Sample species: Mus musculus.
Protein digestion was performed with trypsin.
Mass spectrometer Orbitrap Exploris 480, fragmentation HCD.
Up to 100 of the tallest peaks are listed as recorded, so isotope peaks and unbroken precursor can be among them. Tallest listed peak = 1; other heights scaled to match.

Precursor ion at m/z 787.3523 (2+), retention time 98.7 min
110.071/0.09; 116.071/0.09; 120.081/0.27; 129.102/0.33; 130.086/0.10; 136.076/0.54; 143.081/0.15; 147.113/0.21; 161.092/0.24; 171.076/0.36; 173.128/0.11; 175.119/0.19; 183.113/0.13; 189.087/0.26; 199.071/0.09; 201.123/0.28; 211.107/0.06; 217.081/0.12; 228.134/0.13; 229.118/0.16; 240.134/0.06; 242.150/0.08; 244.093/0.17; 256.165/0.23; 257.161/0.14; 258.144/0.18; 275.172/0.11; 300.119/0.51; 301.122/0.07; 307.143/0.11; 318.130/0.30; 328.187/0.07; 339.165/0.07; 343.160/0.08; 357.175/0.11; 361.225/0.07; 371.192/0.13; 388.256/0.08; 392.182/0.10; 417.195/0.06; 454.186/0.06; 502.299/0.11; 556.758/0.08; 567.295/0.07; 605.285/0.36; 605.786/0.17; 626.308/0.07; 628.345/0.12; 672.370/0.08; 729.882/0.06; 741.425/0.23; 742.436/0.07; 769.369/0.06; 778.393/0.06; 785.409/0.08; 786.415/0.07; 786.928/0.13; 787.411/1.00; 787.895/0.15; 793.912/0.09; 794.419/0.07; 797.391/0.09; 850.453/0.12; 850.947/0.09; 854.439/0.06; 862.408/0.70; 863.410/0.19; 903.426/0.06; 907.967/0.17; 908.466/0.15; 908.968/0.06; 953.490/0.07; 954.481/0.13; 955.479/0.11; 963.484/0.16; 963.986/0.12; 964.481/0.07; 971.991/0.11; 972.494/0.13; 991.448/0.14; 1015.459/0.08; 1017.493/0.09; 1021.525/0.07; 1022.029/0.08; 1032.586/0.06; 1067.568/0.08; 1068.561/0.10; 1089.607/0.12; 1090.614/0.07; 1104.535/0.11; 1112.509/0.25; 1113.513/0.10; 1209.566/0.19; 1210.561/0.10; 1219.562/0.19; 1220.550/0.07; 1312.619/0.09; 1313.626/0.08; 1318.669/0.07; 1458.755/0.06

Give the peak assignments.
147.113: y1+ +K, 307.143: y2+ +C(cam), 567.295: y4+ +FL, 797.391: y6+ +TE, 1015.459: y8+ +SM, 1112.509: y9+ +P, 556.758: y9++, 1209.566: y10+ +P, 605.285: y10++, 129.102: y1-H2O+, 130.086: y1-NH3+, 120.081: Imm-F, 136.076: Imm-Y, 605.786: y10++ isotope, 1113.513: y9+ isotope, 1210.561: y10+ isotope

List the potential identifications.
YSNPPSMTEFLC(cam)K (almost certain, 99%)

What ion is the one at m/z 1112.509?
m/z 1112.509 is identified as y9+, representing the last 9 residues (PSMTEFLCK), charge 1+.

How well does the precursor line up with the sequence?
Theoretical m/z = 787.3549, thus error = -3.3 ppm.

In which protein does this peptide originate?
1-acyl-sn-glycerol-3-phosphate acyltransferase epsilon (Agpat5, Q9D1E8), residues 242 to 254.